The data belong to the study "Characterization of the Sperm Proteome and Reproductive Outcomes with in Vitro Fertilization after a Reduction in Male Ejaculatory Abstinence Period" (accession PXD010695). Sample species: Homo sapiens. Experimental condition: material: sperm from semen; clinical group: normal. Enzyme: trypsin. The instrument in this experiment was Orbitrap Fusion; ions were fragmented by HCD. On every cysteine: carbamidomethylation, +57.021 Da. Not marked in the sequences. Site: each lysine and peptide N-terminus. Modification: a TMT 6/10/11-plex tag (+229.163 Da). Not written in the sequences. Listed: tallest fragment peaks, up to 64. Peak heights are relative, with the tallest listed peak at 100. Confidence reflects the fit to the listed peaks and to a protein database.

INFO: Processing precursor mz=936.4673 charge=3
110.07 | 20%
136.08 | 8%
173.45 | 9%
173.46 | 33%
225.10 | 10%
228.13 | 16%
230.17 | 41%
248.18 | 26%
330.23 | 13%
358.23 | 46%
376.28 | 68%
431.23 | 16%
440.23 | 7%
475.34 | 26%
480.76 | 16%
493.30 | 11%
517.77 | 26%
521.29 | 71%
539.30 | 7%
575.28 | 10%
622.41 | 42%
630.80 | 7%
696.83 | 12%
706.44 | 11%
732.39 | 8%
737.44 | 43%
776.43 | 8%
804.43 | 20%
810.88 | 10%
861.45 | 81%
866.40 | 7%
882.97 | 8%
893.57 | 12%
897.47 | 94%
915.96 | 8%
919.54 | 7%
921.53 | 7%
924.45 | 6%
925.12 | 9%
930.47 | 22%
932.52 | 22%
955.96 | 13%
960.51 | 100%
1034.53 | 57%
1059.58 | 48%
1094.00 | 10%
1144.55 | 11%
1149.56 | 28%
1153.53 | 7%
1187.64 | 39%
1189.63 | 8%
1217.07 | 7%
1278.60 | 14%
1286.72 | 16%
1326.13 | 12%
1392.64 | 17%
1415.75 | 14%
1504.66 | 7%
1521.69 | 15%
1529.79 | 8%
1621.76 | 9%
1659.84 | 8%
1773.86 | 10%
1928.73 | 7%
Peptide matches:
  QYPWGVVQVENEN[+0.9840]HCDFVK 0.99
Modifications: deamidation on N13
Chemical formula: C121[13C]8H189N29[15N]2O37S
Calculated monoisotopic mass: 2806.3790 Da
Precursor error: +0.4 ppm
Precursor neutral mass: 2806.380 Da
Identified fragments:
110.07 → immonium H
136.08 → immonium Y
228.13 → internal VQ
230.17 → whole tag
330.23 → a1
358.23 → b1
376.28 → y1
440.23 → y5-H2O 2+
475.34 → y2
493.30 → a2
517.77 → y6 2+
521.29 → b2
539.30 → internal PWGVV
575.28 → y7 2+
622.41 → y3
630.80 → y8-H2O 2+
696.83 → y9 2+
737.44 → y4
776.43 → a4
804.43 → b4
810.88 → y11 2+
861.45 → b5
866.40 → y12-NH3 2+
897.47 → y5
924.45 → y13 2+
930.47 → p-H2O 3+
932.52 → a6
955.96 → b14 2+
960.51 → b6
1034.53 → y6
1059.58 → b7
1149.56 → y7
1187.64 → b8
1217.07 → y18-NH3 2+
1278.60 → y8
1286.72 → b9
1392.64 → y9
1415.75 → b10
1504.66 → y10-NH3
1521.69 → y10
1529.79 → b11
1773.86 → b13